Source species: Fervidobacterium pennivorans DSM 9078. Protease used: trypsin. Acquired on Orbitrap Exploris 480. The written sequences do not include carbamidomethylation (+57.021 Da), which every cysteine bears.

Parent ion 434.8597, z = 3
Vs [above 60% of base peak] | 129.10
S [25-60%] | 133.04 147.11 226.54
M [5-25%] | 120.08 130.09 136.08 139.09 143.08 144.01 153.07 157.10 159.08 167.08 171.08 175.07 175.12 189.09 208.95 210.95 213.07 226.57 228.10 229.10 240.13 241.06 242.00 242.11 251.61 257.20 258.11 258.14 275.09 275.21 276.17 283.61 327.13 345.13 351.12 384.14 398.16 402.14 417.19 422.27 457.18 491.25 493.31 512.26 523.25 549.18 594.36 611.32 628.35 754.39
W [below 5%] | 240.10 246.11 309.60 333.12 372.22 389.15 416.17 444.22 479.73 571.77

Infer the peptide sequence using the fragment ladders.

Precursor (3+) at m/z 434.8597: neutral mass 1301.557 Da.

y ions in order from the C-terminus, measured from water plus a proton (19.018):
y1 147.11: +128.09 = K
y2 275.21: +128.10 = K
y3 422.27: +147.06 = F
y4 493.31: +71.04 = A
y5 594.36: +101.05 = T
y6 754.39: +160.03 = C(+57.02)
Subtract the last y ion from the whole peptide (MH+): 548.17 = a stretch of undetermined residues

b series, reading in from the N-terminus, initial value a proton (1.007):
b 402.14: +401.13 = a stretch of undetermined residues
b 549.18: +147.04 = M(+15.99)

Together the steps give [gap 401.13]M(+15.99)CTAFKK, with each open stretch written as its mass.

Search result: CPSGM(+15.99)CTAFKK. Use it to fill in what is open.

401.13 Da is C(+57.02)PSG, whose residues add up to 401.137.
Total: 1301.557 Da calculated, 1301.557 Da from the precursor.

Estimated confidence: 0.99
Fragment ions:
129.10 y1-H2O
133.04 a1
147.11 y1
130.09 y1-NH3
402.14 b4
275.21 y2
493.31 y4
422.27 y3
384.14 b4-H2O
120.08 imm F
754.39 y6
242.11 internal PSG
594.36 y5
549.18 b5
491.25 y9-CH4SO++
523.25 y9++
257.20 y2-H2O
479.73 y8++
571.77 y10++
389.15 internal PSGM(+15.99)
333.12 internal CTA